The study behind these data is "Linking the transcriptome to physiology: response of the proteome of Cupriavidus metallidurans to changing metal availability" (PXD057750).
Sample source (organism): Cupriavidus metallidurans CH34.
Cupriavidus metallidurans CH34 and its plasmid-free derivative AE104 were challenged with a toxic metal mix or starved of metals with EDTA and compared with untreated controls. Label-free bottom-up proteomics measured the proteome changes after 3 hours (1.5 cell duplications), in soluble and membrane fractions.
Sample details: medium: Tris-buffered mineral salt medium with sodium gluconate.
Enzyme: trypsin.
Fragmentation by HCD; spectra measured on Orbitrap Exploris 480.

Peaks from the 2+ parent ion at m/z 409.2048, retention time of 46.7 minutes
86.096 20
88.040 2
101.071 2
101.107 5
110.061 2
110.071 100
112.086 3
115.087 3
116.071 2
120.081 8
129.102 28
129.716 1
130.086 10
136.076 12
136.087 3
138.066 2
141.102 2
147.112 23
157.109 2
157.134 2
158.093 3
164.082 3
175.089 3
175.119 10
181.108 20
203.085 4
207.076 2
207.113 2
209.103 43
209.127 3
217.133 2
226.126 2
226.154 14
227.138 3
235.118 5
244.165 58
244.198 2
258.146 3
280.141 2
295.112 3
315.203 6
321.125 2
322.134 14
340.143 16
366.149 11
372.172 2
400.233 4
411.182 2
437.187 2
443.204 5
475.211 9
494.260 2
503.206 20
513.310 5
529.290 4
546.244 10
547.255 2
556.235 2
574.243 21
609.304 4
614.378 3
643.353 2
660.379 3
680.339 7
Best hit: HAMYAPK - secure
Mods: none
Elemental formula: C37H56N10O9S
Theoretical neutral mass: 816.3952 Da
Precursor mass error: -0.2 ppm
Share of listed intensity explained: 77%
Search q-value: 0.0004
Species: Cupriavidus metallidurans
Residues whose order the peaks leave open: none
Ion assignments: y1 147.112; y2 244.165; y3 315.203; y5 609.304; y6 680.339; b2 209.103; b3 340.143; b4 503.206; b5 574.243; y1-H2O 129.102; y1-NH3 130.086; y2-H2O 226.154; y2-NH3 227.138; b3-H2O 322.134; b5-H2O 556.235; a2 181.108; a4 475.211; internal-AM-CO 175.089; internal-AM 203.085; internal-MY 295.112; internal-AMY 366.149; internal-AMYA 437.187; immonium K 101.107; immonium H 110.071; immonium Y 136.076